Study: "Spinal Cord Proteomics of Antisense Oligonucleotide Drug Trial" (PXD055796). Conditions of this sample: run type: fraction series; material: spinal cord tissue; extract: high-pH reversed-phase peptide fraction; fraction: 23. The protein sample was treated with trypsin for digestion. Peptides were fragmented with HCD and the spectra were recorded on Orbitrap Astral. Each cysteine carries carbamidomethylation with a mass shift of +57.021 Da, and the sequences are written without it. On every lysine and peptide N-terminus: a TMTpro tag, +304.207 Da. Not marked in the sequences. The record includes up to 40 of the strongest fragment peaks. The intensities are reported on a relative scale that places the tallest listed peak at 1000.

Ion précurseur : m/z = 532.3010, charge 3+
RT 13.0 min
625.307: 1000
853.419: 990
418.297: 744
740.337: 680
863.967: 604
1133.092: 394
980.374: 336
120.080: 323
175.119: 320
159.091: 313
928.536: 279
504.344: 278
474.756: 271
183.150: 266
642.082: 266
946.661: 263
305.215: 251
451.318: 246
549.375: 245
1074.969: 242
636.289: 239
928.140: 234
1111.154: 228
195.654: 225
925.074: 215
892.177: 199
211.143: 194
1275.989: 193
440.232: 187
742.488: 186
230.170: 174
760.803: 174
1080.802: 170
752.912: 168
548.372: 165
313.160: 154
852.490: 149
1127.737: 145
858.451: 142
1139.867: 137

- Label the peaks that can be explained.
  - W immonium, 159.091
- y1, 175.119
- int(PL-CO), 183.150
- int(PL), 211.143
- cleaved tag, 305.215
- y4^2, 313.160
- b1, 418.297
- y7-H2O^2, 474.756
- a2, 504.344
- y4, 625.307
- y5, 740.337
- b4, 742.488
- y6, 853.419

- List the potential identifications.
  1. INPLLDWTYR 98%

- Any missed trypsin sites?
  No site was missed.